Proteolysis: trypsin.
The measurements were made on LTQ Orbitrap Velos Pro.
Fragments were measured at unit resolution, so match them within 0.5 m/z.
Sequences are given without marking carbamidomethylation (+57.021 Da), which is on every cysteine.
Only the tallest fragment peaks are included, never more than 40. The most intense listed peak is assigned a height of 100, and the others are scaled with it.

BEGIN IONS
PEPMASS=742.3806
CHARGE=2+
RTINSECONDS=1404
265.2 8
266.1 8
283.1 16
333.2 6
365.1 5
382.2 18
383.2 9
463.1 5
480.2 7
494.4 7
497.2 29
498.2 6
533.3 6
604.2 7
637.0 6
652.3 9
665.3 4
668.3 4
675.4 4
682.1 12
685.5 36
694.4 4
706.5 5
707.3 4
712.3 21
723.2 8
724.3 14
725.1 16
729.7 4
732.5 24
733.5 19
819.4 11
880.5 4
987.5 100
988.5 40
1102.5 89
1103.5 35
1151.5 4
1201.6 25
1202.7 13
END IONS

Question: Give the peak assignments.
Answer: 265.2 -> b3-H2O; 283.1 -> b3; 333.2 -> y3; 365.1 -> b4-NH3; 382.2 -> b4; 480.2 -> b5-NH3; 494.4 -> y11^2; 497.2 -> b5; 498.2 -> b5 iso1; 533.3 -> y5; 604.2 -> y6; 637.0 -> y14^2; 665.3 -> b7; 675.4 -> y7; 685.5 -> y15^2; 724.3 -> a8; 732.5 -> y8; 819.4 -> y9; 880.5 -> b10; 987.5 -> y11; 988.5 -> y11 iso1; 1102.5 -> y12; 1103.5 -> y12 iso1; 1151.5 -> b13; 1201.6 -> y13; 1202.7 -> y13 iso1

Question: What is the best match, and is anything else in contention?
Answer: NPAVDPASGAATVASR
Estimated confidence: 99%
Other possibilities: -

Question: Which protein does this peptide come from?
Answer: Lipoprotein LppL (DSJ38_08105, A0AB73YZJ9), residues 182 to 197; it is shared, with other genes numbering 1.

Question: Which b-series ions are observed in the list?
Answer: b3, b4, b5, b7, b10 and b13.

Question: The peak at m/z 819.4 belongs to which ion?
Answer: m/z 819.4 is identified as y9, representing the last 9 residues (SGAATVASR), charge 1+.